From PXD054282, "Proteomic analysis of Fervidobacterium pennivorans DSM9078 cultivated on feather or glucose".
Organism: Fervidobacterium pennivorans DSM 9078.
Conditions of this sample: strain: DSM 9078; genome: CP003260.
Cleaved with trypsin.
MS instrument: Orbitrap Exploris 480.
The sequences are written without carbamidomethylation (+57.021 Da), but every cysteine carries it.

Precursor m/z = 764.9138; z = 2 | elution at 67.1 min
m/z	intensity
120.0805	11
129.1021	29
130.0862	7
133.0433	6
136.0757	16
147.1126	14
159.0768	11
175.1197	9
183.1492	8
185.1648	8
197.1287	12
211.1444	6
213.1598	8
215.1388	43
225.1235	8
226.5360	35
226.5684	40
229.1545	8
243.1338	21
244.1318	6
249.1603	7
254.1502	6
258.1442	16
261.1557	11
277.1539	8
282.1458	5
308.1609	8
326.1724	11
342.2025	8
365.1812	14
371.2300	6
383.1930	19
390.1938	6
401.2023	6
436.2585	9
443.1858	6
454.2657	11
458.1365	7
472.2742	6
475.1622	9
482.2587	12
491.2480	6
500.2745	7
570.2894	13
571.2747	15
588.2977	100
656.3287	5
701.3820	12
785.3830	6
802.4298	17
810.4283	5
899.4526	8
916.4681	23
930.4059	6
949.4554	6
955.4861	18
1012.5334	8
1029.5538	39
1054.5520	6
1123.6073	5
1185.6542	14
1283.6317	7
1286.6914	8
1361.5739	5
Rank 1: ELTGVLNTLPTENK
Match confidence: 0.99
Alternative assignments: none
PTMs: none
Theoretical neutral mass: 1527.8144 Da
Mass error: -0.9 ppm
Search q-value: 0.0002
Protein's organism: Fervidobacterium pennivorans
What each peak is: {"129.1021": "y1-H2O", "130.0862": "y1-NH3", "147.1126": "y1", "159.0768": "internal-TG", "183.1492": "internal-LP-CO", "185.1648": "internal-VL-CO", "211.1444": "internal-LP", "213.1598": "internal-VL", "215.1388": "a2", "225.1235": "b2-H2O", "243.1338": "b2", "244.1318": "y2-NH3", "258.1442": "internal-TGV", "261.1557": "y2", "326.1724": "b3-H2O", "371.2300": "internal-LTGV", "383.1930": "b4-H2O", "390.1938": "y3", "401.2023": "b4", "472.2742": "a5", "482.2587": "b5-H2O", "491.2480": "y4", "500.2745": "b5", "570.2894": "y5-H2O", "571.2747": "y5-NH3", "588.2977": "y5", "701.3820": "y6", "802.4298": "y7", "810.4283": "b8-H2O", "899.4526": "y8-NH3", "916.4681": "y8", "1012.5334": "y9-NH3", "1029.5538": "y9", "1185.6542": "y11", "1286.6914": "y12"}